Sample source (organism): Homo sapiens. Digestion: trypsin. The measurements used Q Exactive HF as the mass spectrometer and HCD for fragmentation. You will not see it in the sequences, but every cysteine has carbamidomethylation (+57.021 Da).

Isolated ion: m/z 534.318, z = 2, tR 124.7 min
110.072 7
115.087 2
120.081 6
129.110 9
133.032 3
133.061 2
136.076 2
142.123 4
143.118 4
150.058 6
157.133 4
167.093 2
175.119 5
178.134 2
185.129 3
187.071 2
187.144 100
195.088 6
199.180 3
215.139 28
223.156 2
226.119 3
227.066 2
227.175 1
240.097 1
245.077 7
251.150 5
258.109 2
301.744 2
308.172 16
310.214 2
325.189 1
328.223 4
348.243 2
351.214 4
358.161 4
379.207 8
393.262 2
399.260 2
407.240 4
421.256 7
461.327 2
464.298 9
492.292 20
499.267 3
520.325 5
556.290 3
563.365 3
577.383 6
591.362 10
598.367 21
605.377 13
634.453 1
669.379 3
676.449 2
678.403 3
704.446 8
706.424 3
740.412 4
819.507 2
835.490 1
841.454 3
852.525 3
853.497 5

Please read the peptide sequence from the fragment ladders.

For the precursor at m/z 534.318 in charge state 2+, the neutral mass is 1066.621 Da.

We read the y series from the C-terminus, starting from water plus a proton (19.018):
y1 150.058: +131.040 = M
y? 499.267: +349.209 = a gap (residues unknown)
y? 556.290: +57.023 = G
y? 669.379: +113.089 = L/I
y? 740.412: +71.033 = A
y? 853.497: +113.085 = L/I
Gap between the last y ion and the whole peptide (MH+): 214.13 = a gap consistent with L/I + T

Starting from a proton (1.007), the b series reads from the N-terminus:
b2 215.139: +214.132 = a gap consistent with L/I + T
b3 328.223: +113.084 = L/I
b4 399.260: +71.037 = A
b? 706.424: +307.164 = a gap (residues unknown)
b? 819.507: +113.083 = L/I
From the last b ion up to MH+ less water: 230.11 = a gap consistent with M + V

Across the two ladders, b 706.424 to the complement of y 499.267: 137.06 = H
Across the two ladders, b 819.507 to the complement of y 150.058: 99.07 = V

Result: (214.132 Da)LALGHLVM, incomplete where a mass is shown. L is written for L/I.

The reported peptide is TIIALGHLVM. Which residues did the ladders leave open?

TI weighs 214.132, for the gap of 214.132.
Calculated mass 1066.621 Da; observed 1066.621 Da.

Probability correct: 99%
Annotation:
- immonium H, 110.072
- y1, 150.058
- internal IA-CO, 157.133
- internal GH-CO, 167.093
- internal IA, 185.129
- a2, 187.144
- internal GH, 195.088
- internal II-CO, 199.180
- b2, 215.139
- internal HL-CO, 223.156
- internal II, 227.175
- internal HL, 251.150
- internal LGH, 308.172
- b3-H2O, 310.214
- b3, 328.223
- internal ALGH, 379.207
- b4, 399.260
- internal GHLV, 407.240
- internal LGHL, 421.256
- y4, 499.267
- y5, 556.290
- y6, 669.379
- b7, 706.424
- y7, 740.412
- b8, 819.507
- y8, 853.497